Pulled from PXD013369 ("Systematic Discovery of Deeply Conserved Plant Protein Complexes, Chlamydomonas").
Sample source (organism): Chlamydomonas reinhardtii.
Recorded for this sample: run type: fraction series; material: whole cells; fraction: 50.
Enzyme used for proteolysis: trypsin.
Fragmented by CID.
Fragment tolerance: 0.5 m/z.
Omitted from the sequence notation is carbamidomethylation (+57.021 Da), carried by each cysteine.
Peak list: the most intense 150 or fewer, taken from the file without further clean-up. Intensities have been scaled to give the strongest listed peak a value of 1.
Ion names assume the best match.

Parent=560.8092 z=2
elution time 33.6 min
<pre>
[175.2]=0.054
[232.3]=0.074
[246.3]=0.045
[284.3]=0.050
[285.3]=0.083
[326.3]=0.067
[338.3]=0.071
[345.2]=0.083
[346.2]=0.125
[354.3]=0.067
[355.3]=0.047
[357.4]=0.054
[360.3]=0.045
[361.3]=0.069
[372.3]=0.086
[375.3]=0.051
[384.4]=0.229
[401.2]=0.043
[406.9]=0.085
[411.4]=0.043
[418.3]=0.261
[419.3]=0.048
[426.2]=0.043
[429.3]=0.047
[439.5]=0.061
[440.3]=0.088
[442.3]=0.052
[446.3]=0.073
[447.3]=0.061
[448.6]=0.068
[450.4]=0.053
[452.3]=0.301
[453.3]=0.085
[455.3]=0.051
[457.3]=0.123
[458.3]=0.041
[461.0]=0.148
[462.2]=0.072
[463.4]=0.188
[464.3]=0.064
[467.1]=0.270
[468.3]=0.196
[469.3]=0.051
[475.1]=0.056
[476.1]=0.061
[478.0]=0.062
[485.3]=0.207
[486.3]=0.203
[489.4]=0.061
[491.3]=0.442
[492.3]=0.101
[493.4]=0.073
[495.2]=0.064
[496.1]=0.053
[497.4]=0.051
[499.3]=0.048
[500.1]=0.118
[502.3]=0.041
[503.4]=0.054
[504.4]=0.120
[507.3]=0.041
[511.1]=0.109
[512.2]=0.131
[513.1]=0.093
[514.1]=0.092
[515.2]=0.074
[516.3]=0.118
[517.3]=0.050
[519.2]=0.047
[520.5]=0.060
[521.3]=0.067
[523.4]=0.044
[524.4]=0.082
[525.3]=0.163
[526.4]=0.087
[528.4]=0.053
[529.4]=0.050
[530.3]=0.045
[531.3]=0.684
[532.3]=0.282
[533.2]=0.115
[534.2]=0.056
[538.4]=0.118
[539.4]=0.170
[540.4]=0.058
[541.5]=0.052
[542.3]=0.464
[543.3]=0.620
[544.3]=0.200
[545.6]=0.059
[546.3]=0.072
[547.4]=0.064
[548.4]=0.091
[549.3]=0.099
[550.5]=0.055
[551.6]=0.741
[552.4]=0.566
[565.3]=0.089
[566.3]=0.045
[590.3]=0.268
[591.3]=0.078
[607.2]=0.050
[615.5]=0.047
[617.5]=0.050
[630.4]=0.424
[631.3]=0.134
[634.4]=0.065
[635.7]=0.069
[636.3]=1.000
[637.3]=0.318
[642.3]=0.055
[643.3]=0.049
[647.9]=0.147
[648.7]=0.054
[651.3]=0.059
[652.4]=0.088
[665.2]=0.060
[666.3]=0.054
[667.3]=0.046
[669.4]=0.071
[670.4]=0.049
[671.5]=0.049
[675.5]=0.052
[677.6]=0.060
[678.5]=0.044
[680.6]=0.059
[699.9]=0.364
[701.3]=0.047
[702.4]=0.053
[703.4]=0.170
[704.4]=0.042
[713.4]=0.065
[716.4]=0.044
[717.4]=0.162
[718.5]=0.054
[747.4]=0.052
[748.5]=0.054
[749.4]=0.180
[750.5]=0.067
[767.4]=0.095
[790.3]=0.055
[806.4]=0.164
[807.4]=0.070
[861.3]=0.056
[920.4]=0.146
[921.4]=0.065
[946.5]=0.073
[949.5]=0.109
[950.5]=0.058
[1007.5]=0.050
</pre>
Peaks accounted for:
175.2: y1
338.3: y2
452.3: y3
565.3: y4
636.3: y5
749.4: y6
806.4: y7
920.4: y8
1007.5: y9
504.4: y9^2+
372.3: b4
485.3: b5
669.4: b7
946.5: b9
354.3: b4-H2O
652.4: b7-NH3
457.3: a5
551.6: precursor-H2O^2+
453.3: y3 M+1
637.3: y5 M+1
750.5: y6 M+1
807.4: y7 M+1
921.4: y8 M+1
First choice: LSNGIAINYR
Certainty: almost certain
Modifications: none
Matched intensity: 24%
Bonds covered: 9 of 9
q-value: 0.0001
From protein: Uncharacterized protein (CHLRE_17g723250v5, A0A2K3CQG3)
Location: 773-782
Taxon: Chlamydomonas reinhardtii
Measured neutral mass: 1119.604 Da